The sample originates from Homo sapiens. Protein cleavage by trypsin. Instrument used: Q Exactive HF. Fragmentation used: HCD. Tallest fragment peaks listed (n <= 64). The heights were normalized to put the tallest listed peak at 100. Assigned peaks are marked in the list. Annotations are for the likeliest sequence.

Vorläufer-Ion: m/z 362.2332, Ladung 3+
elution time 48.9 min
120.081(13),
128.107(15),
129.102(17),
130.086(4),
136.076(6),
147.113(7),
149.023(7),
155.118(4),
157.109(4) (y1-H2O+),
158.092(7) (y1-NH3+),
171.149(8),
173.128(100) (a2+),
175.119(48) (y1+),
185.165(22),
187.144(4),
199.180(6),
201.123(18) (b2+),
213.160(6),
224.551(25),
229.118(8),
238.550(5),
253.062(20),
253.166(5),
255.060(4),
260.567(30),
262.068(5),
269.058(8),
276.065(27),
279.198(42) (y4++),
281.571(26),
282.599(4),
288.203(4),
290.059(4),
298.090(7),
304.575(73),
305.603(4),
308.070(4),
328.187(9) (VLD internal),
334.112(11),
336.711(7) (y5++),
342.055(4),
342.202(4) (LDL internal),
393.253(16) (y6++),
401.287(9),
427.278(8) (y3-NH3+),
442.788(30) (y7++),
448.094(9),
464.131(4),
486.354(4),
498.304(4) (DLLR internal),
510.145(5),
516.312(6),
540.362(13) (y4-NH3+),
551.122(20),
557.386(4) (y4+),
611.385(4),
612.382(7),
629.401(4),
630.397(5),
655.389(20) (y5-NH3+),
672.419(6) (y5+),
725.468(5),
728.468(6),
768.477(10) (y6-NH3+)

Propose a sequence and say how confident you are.
TVVLDLLRR, probability 99%